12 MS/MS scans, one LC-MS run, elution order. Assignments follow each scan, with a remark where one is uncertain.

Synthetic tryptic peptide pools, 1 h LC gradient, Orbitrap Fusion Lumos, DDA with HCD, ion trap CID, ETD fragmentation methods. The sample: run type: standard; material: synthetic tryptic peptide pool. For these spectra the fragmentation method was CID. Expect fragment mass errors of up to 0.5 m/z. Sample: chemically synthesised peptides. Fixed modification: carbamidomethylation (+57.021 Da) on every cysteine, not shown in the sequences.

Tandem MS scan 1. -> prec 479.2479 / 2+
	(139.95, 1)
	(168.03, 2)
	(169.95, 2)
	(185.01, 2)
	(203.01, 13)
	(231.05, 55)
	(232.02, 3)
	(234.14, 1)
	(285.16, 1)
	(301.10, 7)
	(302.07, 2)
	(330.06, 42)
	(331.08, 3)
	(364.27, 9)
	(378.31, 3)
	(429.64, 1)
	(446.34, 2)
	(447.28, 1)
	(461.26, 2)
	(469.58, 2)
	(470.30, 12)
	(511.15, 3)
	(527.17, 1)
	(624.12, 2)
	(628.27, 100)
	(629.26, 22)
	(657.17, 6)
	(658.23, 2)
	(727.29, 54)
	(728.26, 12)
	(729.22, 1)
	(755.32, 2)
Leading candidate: TEVPTEPGK
Chance of being right: 0.60
Could also be: other, probability 0.40
Interpreted peaks: y6 (628.27) | b2 (231.05) | y7 (727.29) | b3 (330.06) | y6 13C (629.26) | a2 (203.01) | y7 13C (728.26) | precursor-18^2 (470.30) | y7^2 (364.27) | y3 (301.10) | b6 (657.17) | b5-17 (511.15) | b6 13C (658.23)

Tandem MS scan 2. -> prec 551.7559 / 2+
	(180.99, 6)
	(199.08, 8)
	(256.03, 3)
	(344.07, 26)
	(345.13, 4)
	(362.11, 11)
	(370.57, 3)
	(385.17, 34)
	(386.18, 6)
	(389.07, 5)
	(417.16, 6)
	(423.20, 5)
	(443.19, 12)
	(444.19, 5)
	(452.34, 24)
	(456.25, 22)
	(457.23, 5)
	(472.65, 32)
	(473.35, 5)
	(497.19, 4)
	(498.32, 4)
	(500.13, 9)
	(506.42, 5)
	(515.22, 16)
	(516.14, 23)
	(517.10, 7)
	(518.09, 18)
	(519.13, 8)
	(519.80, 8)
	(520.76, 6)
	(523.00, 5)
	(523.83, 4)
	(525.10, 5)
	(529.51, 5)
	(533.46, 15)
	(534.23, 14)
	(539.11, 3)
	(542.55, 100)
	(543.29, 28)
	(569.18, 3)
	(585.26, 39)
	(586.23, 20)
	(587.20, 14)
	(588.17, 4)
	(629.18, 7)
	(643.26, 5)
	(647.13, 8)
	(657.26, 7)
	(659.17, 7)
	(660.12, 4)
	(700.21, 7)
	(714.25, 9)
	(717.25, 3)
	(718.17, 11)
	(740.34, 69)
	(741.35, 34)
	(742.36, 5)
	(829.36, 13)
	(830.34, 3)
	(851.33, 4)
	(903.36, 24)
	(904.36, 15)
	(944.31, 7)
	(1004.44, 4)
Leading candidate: ASDN(+0.98)EEAPLR
Chance of being right: 0.99
Elemental formula: C44H71N13O20
Monoisotopic mass: 1101.4938 Da
Share of listed intensity explained: 47%
Interpreted peaks: precursor-18^2 (542.55) | y5 (585.26) | y3 (385.17) | y8^2 (472.65) | y9^2 (516.14) | y4 (456.25) | y5 13C (586.23) | b5 (518.09) | y7 (829.36) | b7 (718.17) | b5-18 (500.13) | y6 (714.25) | b5 13C (519.13) | b6 (647.13) | b6-18 (629.18) | y8 (944.31) | b7-18 (700.21) | y3 13C (386.18) | y4 13C (457.23) | b4 (389.07) | y7 13C (830.34) | b3-18 (256.03)

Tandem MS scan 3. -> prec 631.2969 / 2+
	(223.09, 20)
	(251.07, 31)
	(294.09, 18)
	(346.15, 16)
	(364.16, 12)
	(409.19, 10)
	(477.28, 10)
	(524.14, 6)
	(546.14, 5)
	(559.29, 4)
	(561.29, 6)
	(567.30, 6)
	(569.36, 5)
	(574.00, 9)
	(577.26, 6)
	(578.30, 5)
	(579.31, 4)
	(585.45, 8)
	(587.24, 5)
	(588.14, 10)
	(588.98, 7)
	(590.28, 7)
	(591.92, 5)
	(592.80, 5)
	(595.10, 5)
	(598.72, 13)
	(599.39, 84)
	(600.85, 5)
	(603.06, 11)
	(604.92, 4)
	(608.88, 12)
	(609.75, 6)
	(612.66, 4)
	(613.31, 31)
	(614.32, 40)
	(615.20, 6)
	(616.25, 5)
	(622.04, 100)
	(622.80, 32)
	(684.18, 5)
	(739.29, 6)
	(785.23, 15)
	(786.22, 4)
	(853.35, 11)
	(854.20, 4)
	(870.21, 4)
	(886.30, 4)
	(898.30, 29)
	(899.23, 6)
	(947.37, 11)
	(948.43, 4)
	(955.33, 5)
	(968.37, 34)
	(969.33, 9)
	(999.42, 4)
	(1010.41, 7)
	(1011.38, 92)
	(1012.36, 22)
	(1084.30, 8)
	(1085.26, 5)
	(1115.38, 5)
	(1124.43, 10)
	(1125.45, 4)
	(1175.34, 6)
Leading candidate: HIIITCN(+0.98)DM(+15.99)K
Chance of being right: 0.98
Elemental formula: C52H88N14O18S2
Monoisotopic mass: 1260.5842 Da
Share of listed intensity explained: 54%
Interpreted peaks: precursor-18^2 (622.04) | y8 (1011.38) | b8 (968.37) | b2 (251.07) | y7 (898.30) | y8 13C (1012.36) | a2 (223.09) | y2 (294.09) | b3-18 (346.15) | y6 (785.23) | b3 (364.16) | b7 (853.35) | y9 (1124.43) | b4 (477.28) | y3 (409.19) | b8 13C (969.33) | y7 13C (899.23) | y4 (524.14) | y5 (684.18) | b5 (578.30) | b9 (1115.38) | y6 13C (786.22) | b7 13C (854.20) | y9 13C (1125.45)

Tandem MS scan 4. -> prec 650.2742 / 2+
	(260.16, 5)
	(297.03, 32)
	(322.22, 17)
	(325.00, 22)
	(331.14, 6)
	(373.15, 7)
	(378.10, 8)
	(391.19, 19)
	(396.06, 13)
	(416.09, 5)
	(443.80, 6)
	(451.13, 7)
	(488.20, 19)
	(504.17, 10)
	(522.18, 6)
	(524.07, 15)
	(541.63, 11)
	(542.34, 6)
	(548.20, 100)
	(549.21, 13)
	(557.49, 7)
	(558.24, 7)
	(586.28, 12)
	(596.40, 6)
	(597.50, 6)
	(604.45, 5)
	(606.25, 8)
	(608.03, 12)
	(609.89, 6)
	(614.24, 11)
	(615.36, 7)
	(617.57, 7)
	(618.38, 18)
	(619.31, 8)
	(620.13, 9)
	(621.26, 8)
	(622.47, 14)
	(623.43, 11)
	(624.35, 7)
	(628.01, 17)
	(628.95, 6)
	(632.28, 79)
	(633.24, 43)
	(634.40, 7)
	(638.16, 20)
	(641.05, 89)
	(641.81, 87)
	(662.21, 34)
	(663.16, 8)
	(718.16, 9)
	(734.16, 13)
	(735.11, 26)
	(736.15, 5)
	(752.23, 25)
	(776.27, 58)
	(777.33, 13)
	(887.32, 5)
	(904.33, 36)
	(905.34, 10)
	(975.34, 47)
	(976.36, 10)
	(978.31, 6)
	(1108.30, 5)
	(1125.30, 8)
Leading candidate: unassigned

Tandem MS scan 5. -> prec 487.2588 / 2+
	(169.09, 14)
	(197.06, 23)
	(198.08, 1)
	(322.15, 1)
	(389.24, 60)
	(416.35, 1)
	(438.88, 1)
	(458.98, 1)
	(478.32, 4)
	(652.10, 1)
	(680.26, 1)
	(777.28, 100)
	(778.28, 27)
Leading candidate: PVPSAEAFR
Chance of being right: 0.99
Elemental formula: C44H68N12O13
Monoisotopic mass: 972.5029 Da
Share of listed intensity explained: 97%
Interpreted peaks: y7 (777.28) | y7^2 (389.24) | y7 13C (778.28) | b2 (197.06) | a2 (169.09) | precursor-18^2 (478.32) | y2 (322.15)

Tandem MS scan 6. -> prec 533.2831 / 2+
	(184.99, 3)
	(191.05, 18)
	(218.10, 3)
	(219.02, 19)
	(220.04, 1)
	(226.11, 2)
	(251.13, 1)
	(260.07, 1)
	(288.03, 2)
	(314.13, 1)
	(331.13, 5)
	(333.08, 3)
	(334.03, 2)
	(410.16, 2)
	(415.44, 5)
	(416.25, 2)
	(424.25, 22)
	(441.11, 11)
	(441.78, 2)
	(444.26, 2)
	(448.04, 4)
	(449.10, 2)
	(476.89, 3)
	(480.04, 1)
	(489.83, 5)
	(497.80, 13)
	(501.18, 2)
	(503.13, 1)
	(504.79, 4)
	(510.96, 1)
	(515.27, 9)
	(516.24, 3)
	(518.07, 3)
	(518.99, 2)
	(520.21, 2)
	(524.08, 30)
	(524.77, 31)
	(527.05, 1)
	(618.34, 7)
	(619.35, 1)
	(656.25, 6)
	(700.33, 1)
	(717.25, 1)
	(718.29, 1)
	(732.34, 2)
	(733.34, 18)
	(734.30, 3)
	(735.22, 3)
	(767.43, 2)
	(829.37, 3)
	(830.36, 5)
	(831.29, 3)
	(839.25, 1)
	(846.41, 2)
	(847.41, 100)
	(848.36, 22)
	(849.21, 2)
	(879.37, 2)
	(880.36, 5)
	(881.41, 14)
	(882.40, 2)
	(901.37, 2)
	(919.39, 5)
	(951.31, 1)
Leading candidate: AFNN(+0.98)SSILAK
Chance of being right: 0.70
Could also be: AFN(+0.98)NSSILAK, probability 0.30
Too few site-determining ions to place the modification firmly.
Interpreted peaks (best match): y8 (847.41) | precursor-18^2 (524.08) | b8 (848.36) | y8^2 (424.25) | b2 (219.02) | a2 (191.05) | y7 (733.34) | y9^2 (497.80) | y6 (618.34) | y3 (331.13) | b9 (919.39) | b4 (448.04) | y2 (218.10) | b3 (333.08) | y7 13C (734.30) | y8-18 (829.37) | b5-17 (518.07) | y4 (444.26) | b8 13C (849.21) | b4 13C (449.10) | y6 13C (619.35)

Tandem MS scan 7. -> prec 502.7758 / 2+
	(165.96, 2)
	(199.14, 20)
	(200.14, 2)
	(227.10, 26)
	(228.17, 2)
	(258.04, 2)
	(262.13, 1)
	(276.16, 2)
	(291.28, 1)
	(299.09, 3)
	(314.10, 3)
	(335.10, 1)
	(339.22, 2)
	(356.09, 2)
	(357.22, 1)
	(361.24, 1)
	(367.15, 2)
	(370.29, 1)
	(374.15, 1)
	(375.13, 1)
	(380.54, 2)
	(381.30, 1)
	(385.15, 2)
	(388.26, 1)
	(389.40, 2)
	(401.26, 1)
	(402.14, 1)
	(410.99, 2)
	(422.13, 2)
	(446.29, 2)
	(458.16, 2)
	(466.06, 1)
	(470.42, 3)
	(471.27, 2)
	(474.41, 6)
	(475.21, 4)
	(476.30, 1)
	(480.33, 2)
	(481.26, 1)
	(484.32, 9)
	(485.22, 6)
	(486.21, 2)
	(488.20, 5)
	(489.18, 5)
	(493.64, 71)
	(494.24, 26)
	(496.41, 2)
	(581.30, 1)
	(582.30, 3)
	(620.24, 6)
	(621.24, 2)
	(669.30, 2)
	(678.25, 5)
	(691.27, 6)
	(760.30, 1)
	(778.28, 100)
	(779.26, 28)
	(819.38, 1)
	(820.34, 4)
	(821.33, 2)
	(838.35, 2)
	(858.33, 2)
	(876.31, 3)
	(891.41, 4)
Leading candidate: ILSAMNLDK
Chance of being right: 0.99
Elemental formula: C43H77N11O14S
Monoisotopic mass: 1003.5372 Da
Share of listed intensity explained: 67%
Interpreted peaks: y7 (778.28) | precursor-18^2 (493.64) | y7 13C (779.26) | b2 (227.10) | a2 (199.14) | y6 (691.27) | y5 (620.24) | a5 (488.20) | y8 (891.41) | b3 (314.10) | b8 (858.33) | b4-18 (367.15) | b4 (385.15) | y5 13C (621.24)

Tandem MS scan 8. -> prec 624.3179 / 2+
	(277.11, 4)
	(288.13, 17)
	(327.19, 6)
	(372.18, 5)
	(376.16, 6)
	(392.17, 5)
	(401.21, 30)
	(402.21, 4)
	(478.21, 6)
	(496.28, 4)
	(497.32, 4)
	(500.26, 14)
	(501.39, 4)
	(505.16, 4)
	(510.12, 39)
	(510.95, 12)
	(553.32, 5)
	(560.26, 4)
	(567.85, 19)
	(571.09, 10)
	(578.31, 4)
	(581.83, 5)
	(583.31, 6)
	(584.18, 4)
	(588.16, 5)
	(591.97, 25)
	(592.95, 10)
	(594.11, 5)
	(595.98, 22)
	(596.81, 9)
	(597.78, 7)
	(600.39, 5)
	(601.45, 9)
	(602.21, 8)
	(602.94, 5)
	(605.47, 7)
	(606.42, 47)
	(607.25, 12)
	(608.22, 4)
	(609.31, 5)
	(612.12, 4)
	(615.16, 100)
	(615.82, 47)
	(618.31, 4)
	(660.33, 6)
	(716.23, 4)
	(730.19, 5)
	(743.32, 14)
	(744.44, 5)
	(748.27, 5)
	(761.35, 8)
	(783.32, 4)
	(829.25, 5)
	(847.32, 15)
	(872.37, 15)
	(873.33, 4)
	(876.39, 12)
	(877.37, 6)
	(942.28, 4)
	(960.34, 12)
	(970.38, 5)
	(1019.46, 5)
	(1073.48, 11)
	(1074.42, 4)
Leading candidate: LDM(+15.99)EN(+0.98)QVLLR
Chance of being right: 0.50
Could also be: LDM(+15.99)ENQ(+0.98)VLLR, probability 0.45
Too few site-determining ions to place the modification firmly.
Interpreted peaks (best match): precursor-18^2 (615.16) | y8^2 (510.12) | y3 (401.21) | y9^2 (567.85) | y2 (288.13) | y7 (872.37) | b7 (847.32) | y6 (743.32) | y4 (500.26) | b8 (960.34) | b9 (1073.48) | b3 (376.16) | b7-18 (829.25) | b6 (748.27) | y6 13C (744.44) | y8 (1019.46) | b6-18 (730.19) | y6^2 (372.18) | b8-18 (942.28) | b4 (505.16) | y4 13C (501.39) | b9 13C (1074.42) | y7 13C (873.33) | y3 13C (402.21)

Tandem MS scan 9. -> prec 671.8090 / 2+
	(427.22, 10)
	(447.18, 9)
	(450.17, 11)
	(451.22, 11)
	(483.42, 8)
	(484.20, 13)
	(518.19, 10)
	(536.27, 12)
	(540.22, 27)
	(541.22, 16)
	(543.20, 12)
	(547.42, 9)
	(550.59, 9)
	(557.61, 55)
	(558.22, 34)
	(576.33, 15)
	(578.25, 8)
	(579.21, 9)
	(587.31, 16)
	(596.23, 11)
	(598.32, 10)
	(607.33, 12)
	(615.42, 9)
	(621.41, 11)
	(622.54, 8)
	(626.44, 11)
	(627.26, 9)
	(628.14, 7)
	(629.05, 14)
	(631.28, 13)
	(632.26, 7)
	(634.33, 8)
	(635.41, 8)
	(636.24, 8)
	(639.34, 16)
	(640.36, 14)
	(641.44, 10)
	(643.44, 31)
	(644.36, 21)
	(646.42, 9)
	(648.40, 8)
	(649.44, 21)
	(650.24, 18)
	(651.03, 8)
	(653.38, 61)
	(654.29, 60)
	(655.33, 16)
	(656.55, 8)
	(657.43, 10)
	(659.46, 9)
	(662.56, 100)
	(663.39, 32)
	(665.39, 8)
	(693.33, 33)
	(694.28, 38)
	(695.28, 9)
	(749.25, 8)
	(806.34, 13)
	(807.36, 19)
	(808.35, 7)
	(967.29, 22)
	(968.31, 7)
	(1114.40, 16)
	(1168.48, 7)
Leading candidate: EVFCIDQFQ(+0.98)R
Chance of being right: 0.50
Could also be: EVFCIDQ(+0.98)FQR, probability 0.45
Too few site-determining ions to place the modification firmly.
Interpreted peaks (best match): precursor-18^2 (662.56) | y8^2 (557.61) | y5 (694.28) | y7 (967.29) | b5 (649.44) | y6 (807.36) | y8 (1114.40) | b5-18 (631.28) | y7^2 (484.20) | y9^2 (607.33) | b4 (536.27) | b4-18 (518.19) | y5 13C (695.28) | y4 (579.21) | y7 13C (968.31) | b9 (1168.48) | b5-18 13C (632.26) | y6 13C (808.35)

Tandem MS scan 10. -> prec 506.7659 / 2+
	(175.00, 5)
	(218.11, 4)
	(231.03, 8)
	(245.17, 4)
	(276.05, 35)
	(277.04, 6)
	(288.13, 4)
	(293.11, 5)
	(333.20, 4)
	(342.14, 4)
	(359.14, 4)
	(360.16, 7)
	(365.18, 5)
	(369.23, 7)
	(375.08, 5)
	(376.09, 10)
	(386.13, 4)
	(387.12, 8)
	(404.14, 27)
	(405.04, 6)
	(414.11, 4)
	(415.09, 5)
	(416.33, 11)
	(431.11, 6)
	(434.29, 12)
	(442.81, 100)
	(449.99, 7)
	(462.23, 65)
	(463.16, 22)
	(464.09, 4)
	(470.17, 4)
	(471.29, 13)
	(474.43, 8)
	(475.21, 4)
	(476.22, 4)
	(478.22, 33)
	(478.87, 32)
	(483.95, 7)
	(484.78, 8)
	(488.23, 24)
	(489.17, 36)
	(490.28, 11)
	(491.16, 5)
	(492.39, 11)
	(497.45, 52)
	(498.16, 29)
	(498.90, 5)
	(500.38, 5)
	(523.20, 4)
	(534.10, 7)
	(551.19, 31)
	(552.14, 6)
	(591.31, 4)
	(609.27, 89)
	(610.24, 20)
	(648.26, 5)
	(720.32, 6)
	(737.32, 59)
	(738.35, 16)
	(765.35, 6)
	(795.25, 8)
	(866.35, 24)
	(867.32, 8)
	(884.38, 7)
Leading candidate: AGFQFPFAK
Chance of being right: 0.99
Elemental formula: C51H69N11O11
Monoisotopic mass: 1011.5178 Da
Share of listed intensity explained: 65%
Interpreted peaks: y7^2 (442.81) | y5 (609.27) | y4 (462.23) | y6 (737.32) | precursor-18^2 (497.45) | b3 (276.05) | b5 (551.19) | b4 (404.14) | b8 (866.35) | y4 13C (463.16) | y5 13C (610.24) | y6 13C (738.35) | y8^2 (471.29) | a4 (376.09) | b4-17 (387.12) | b7 (795.25) | b5-17 (534.10) | y6^2 (369.23) | y7 (884.38) | b5 13C (552.14) | b4 13C (405.04) | y6-17 (720.32) | y3 (365.18) | b6 (648.26) | a5 (523.20) | y5-18 (591.31) | y2 (218.11) | b4-18 (386.13)

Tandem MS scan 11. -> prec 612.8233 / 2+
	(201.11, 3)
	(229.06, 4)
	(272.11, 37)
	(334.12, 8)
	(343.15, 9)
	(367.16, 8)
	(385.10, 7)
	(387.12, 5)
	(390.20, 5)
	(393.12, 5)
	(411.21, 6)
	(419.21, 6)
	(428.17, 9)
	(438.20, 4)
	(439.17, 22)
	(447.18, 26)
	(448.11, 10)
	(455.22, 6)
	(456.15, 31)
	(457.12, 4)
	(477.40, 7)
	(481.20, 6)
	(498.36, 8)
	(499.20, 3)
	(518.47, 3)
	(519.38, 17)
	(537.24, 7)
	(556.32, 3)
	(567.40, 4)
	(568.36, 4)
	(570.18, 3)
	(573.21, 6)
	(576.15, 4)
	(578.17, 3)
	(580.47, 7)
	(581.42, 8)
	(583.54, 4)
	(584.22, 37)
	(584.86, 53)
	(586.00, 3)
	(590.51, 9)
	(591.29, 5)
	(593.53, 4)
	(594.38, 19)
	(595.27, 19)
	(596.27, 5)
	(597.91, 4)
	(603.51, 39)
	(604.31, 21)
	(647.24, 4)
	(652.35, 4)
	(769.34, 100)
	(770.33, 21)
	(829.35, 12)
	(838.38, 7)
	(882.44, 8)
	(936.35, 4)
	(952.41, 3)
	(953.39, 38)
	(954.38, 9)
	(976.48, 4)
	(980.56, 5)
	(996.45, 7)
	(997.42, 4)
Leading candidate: N(+0.98)LNLPVWDPR
Chance of being right: 0.75
Could also be: NLN(+0.98)LPVWDPR, probability 0.20
Too few site-determining ions to place the modification firmly.
Interpreted peaks (best match): y6 (769.34) | precursor-18^2 (603.51) | b8 (953.39) | y2 (272.11) | b4 (456.15) | b4-17 (439.17) | y6 13C (770.33) | b8 13C (954.38) | b3 (343.15) | a4 (428.17) | y7 (882.44) | b7 (838.38) | y8 (996.45) | y6^2 (385.10) | y4 (573.21) | y3 (387.12) | b6 (652.35) | b2 (229.06) | b4 13C (457.12) | b4-18 (438.20) | y8 13C (997.42) | b8-17 (936.35) | a2 (201.11)

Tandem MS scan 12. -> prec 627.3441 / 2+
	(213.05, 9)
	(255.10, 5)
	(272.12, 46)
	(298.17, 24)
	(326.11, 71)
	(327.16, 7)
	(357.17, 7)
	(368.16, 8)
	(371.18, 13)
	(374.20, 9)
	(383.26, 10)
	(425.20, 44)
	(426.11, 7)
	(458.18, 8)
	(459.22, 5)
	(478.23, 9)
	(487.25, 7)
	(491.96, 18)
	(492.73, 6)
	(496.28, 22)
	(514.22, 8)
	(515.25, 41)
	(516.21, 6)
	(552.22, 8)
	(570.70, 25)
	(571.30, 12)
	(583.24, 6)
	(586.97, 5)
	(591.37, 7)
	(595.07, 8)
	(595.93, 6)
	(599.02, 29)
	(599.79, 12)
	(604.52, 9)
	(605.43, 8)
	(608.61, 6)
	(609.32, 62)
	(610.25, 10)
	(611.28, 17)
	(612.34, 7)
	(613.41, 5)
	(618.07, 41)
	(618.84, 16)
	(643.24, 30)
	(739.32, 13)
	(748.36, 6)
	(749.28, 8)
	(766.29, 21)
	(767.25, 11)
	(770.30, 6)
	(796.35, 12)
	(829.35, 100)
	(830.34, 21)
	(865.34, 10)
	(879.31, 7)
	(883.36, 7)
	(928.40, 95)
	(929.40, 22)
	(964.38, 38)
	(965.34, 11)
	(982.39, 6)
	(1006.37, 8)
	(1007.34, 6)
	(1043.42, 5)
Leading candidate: (+26.02)-LWVWQGSVPR
Chance of being right: 0.75
Could also be: other, probability 0.25
Interpreted peaks: y7 (829.35) | y8 (928.40) | b2 (326.11) | y2 (272.12) | b3 (425.20) | precursor-18^2 (618.07) | y5 (515.25) | b8-18 (964.38) | y6 (643.24) | a2 (298.17) | y8 13C (929.40) | y7 13C (830.34) | b4 (611.28) | b5 (739.32) | y3 (371.18) | b6 (796.35) | b8-18 13C (965.34) | b7-18 (865.34) | y4 (458.18) | b7 (883.36) | b4 13C (612.34) | b3 13C (426.11) | a4 (583.24) | y5 13C (516.21) | b8 (982.39) | y2-17 (255.10)